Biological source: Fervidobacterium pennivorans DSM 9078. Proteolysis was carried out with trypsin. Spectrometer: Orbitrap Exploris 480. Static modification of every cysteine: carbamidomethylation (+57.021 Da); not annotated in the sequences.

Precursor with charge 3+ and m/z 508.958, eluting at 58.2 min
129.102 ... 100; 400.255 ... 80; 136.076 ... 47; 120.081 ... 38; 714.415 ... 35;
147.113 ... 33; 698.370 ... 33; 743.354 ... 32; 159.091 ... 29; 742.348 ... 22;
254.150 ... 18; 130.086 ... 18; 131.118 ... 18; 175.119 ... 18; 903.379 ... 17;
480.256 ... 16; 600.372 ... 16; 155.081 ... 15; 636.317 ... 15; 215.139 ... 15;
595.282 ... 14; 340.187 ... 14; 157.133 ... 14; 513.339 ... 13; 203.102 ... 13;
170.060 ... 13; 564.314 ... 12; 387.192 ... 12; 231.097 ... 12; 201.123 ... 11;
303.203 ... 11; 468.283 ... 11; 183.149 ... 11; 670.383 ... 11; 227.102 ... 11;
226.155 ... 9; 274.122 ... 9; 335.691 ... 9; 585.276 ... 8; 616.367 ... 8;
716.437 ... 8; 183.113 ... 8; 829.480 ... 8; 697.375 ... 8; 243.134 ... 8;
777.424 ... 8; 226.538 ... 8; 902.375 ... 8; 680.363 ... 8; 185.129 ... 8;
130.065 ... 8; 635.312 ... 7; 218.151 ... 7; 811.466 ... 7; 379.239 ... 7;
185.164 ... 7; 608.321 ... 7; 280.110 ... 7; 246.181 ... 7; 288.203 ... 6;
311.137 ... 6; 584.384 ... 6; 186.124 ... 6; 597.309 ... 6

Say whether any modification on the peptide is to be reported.
No modification to report.

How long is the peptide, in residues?
Length: 14 residues.

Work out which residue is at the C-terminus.
Lysine [K].

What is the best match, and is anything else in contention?
TEKPELLNSLPGVK (confidence 0.99)

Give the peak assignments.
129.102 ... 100 y1-H2O+; 400.255 ... 80 y4+; 136.076 ... 47 ?; 120.081 ... 38 ?; 714.415 ... 35 y7+;
147.113 ... 33 y1+; 698.370 ... 33 b6+; 743.354 ... 32 ?; 159.091 ... 29 ?; 742.348 ... 22 ?;
254.150 ... 18 internal PGV; 130.086 ... 18 y1-NH3+; 131.118 ... 18 ?; 175.119 ... 18 ?; 903.379 ... 17 ?;
480.256 ... 16 ?; 600.372 ... 16 y6+; 155.081 ... 15 ?; 636.317 ... 15 ?; 215.139 ... 15 ?;
595.282 ... 14 ?; 340.187 ... 14 internal PEL; 157.133 ... 14 ?; 513.339 ... 13 y5+; 203.102 ... 13 a2+;
170.060 ... 13 ?; 564.314 ... 12 ?; 387.192 ... 12 ?; 231.097 ... 12 b2+; 201.123 ... 11 ?;
303.203 ... 11 y3+; 468.283 ... 11 internal KPEL; 183.149 ... 11 ?; 670.383 ... 11 ?; 227.102 ... 11 ?;
226.155 ... 9 ?; 274.122 ... 9 ?; 335.691 ... 9 ?; 585.276 ... 8 ?; 616.367 ... 8 ?;
716.437 ... 8 ?; 183.113 ... 8 ?; 829.480 ... 8 ?; 697.375 ... 8 ?; 243.134 ... 8 ?;
777.424 ... 8 ?; 226.538 ... 8 ?; 902.375 ... 8 ?; 680.363 ... 8 b6-H2O+; 185.129 ... 8 ?;
130.065 ... 8 ?; 635.312 ... 7 ?; 218.151 ... 7 ?; 811.466 ... 7 ?; 379.239 ... 7 ?;
185.164 ... 7 ?; 608.321 ... 7 ?; 280.110 ... 7 ?; 246.181 ... 7 y2+; 288.203 ... 6 ?;
311.137 ... 6 ?; 584.384 ... 6 ?; 186.124 ... 6 ?; 597.309 ... 6 ?

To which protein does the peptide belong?
Subtilisin-like serine protease (Ferpe_1165, H9UCM0), residues 93 to 106.

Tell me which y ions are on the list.
y1, y2, y3, y4, y5, y6 and y7.